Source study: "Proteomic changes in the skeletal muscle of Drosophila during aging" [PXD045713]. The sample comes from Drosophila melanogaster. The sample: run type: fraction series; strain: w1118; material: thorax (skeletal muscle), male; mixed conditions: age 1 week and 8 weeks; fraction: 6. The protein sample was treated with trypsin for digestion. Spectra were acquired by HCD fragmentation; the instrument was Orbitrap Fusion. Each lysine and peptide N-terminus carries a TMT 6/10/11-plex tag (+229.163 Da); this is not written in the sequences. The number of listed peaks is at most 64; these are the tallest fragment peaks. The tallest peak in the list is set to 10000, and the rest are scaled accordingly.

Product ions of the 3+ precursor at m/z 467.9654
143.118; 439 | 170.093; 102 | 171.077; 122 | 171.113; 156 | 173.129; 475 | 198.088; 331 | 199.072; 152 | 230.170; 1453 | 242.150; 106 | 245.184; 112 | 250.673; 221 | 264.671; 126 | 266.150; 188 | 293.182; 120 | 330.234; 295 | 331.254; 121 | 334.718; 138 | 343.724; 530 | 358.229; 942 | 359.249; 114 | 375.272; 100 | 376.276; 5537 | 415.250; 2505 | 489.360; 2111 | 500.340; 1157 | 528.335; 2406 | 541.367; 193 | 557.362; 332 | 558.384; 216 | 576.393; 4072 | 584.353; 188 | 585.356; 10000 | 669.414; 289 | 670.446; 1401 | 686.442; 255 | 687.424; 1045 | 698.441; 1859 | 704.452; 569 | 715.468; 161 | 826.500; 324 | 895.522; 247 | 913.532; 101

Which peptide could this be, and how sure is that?
QGLGLQSLK, very strong

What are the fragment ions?
585.36 (b4), 376.28 (y1), 576.39 (y3), 415.25 (b2), 528.34 (b3), 489.36 (y2), 698.44 (b5), 230.17 (tag ion), 670.45 (a5), 500.34 (a3), 687.42 (y4-NH3), 358.23 (b1), 704.45 (y4), 343.72 (y4-H2O²⁺), 143.12 (int(GL-CO)), 557.36 (a4), 826.50 (b6), 330.23 (a1), 686.44 (y4-H2O), 895.52 (b7-H2O), 558.38 (y3-H2O), 171.11 (int(GL)), 359.25 (y1-NH3), 245.18 (y2²⁺), 242.15 (int(LQ)), 913.53 (b7)

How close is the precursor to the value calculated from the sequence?
Using the theoretical m/z of 467.9658, one obtains an error of -0.9 ppm.

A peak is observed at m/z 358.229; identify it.
The ion b1 gives the peak at m/z 358.229; it corresponds to the first residue (Q), charge 1+.

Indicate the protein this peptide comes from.
GEO09626p1 (ND-MLRQ, Q8SYJ2), residues 2 to 10.

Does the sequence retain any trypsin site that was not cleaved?
Zero missed sites.